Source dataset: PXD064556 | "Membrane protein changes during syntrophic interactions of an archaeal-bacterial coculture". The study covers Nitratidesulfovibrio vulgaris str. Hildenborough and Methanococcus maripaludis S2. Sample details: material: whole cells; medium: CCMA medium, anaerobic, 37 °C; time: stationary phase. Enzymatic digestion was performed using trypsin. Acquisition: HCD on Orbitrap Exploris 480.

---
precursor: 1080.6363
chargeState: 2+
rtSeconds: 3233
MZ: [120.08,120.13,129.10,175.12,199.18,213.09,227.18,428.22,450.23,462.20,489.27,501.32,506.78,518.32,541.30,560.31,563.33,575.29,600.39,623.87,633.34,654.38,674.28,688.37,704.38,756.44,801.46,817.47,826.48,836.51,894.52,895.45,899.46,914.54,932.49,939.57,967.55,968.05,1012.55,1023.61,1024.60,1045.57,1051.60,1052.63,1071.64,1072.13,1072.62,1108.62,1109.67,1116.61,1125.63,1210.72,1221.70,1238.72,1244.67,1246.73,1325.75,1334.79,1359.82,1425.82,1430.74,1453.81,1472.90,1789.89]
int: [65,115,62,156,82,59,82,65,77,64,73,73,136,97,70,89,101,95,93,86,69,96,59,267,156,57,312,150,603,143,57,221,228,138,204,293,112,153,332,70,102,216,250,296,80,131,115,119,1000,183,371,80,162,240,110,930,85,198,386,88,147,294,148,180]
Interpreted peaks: y1 (175.12) | y5 (501.32) | y8 (826.48) | y9 (939.57) | y11 (1109.67) | y12 (1246.73) | y12(2+) (623.87) | y13 (1359.82) | y14 (1472.90) | y16(2+) (836.51) | y18(2+) (967.55) | b2 (227.18) | b4 (489.27) | b5 (560.31) | b6 (688.37) | b7 (801.46) | b8 (914.54) | b9 (1051.60) | b10 (1108.62) | b11 (1221.70) | b12 (1334.79) | y10-NH3(2+) (518.32) | a2 (199.18) | p-NH3(2+) (1072.13) | internal DAQL (428.22) | internal FDAQ (462.20) | immonium F (120.08) | y18(2+) 13C (968.05)
Suggested sequence: LLFDAQLLHGLLPEVAALAR, firm
Calculated monoisotopic mass: 2159.2467 Da
Explained intensity: 55%
Protein's organism: Nitratidesulfovibrio vulgaris
Probably co-isolated: RLGVNTEELLISQPDFGEQALDIADMLVR, charge 3, m/z 1081.57; its peaks: y5 (633.34) | y6 (704.38) | y7 (817.47) | b8 (899.46) | y8 (932.49) | b9 (1012.55) | y9 (1045.57) | y10 (1116.61) | b10 (1125.63) | b11 (1238.72) | y11 (1244.67) | b12 (1325.75) | y13 (1430.74) | b13 (1453.81) | y16 (1789.89)